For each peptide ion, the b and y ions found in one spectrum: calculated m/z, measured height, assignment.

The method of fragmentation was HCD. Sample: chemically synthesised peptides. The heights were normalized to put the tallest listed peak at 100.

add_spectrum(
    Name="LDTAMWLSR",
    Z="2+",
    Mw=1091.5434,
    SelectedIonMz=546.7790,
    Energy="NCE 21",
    peaks=[(175.1190, 8, "y1"), (229.1183, 84, "b2"), (262.1510, 34, "y2"), (330.1660, 32, "b3"), (346.6811, 5, "y5(2+)"), (375.2350, 38, "y3"), (401.2031, 23, "b4"), (432.7234, 38, "y7(2+)"), (532.2435, 25, "b5"), (561.3143, 100, "y4"), (692.3549, 100, "y5"), (718.3229, 12, "b6"), (763.3920, 43, "y6"), (831.4069, 8, "b7"), (864.4396, 96, "y7"), (918.4390, 1, "b8"), (979.4666, 28, "y8")]
)

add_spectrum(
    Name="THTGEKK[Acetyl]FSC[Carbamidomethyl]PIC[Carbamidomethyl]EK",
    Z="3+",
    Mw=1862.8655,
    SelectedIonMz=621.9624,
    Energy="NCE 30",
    peaks=[(147.1128, 12, "y1"), (239.1139, 100, "b2"), (276.1554, 7, "y2"), (323.6651, 5, "y5(2+)"), (340.1616, 13, "b3"), (412.7167, 8, "b7(2+)"), (436.1860, 28, "y3"), (486.2509, 9, "b8(2+)"), (526.2256, 6, "b5"), (529.7669, 4, "b9(2+)"), (549.2701, 4, "y4"), (605.7834, 5, "y9(2+)"), (609.7822, 8, "b10(2+)"), (646.3229, 61, "y5"), (654.3206, 5, "b6"), (658.3086, 1, "b11(2+)"), (669.8309, 9, "y10(2+)"), (714.8506, 4, "b12(2+)"), (762.8629, 24, "y12(2+)"), (806.3535, 16, "y6"), (813.3867, 82, "y13(2+)"), (824.4261, 1, "b7"), (859.3873, 1, "b14(2+)"), (881.9162, 2, "y14(2+)"), (893.3856, 33, "y7"), (971.4945, 2, "b8"), (1040.4540, 30, "y8"), (1210.5594, 8, "y9"), (1218.5571, 3, "b10")]
)

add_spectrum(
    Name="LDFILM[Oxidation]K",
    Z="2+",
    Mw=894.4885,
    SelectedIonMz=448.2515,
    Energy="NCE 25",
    peaks=[(147.1128, 4, "y1"), (229.1183, 54, "b2"), (294.1482, 15, "y2"), (334.1960, 11, "y5(2+)"), (376.1867, 14, "b3"), (407.2323, 41, "y3"), (489.2708, 4, "b4"), (520.3163, 25, "y4"), (667.3848, 100, "y5"), (782.4117, 71, "y6")]
)